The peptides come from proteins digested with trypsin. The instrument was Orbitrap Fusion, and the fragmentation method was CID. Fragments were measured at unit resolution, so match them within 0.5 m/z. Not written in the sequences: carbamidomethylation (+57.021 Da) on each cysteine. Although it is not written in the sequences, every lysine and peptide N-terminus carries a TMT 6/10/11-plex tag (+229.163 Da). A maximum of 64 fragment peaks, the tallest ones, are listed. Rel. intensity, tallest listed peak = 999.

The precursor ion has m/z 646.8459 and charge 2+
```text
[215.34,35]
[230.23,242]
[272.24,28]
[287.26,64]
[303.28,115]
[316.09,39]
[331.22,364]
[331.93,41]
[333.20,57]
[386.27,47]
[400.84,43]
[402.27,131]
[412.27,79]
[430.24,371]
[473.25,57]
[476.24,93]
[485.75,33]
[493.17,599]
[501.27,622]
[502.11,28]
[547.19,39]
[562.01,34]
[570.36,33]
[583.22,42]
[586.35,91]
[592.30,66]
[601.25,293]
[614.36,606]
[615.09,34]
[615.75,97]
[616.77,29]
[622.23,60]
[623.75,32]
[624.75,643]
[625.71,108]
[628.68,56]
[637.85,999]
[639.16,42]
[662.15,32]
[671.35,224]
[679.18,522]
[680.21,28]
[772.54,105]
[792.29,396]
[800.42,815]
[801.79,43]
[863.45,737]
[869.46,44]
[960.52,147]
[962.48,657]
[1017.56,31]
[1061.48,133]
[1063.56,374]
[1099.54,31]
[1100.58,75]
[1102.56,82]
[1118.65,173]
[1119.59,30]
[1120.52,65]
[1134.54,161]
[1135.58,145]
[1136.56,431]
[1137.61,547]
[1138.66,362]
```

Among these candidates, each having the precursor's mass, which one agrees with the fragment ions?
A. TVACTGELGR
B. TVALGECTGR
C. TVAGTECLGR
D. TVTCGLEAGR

B; TVALGECTGR.

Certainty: high
Fragment ions:
precursor-18^2: 637.85
b6: 800.42
y8: 863.45
y9: 962.48
b3: 501.27
b4: 614.36
y4: 493.17
y6: 679.18
y7: 792.29
b2: 430.24
b1: 331.22
b5: 671.35
b9: 1118.65
b7: 960.52
b8: 1061.48
a2: 402.27
y4-17: 476.24
a4: 586.35
b2-18: 412.27
b9-18: 1100.58
y5: 622.23
a3: 473.25
y3: 333.20
y3-17: 316.09
y6-17: 662.15
b9 isotope: 1119.59
y6 isotope: 680.21
b3 isotope: 502.11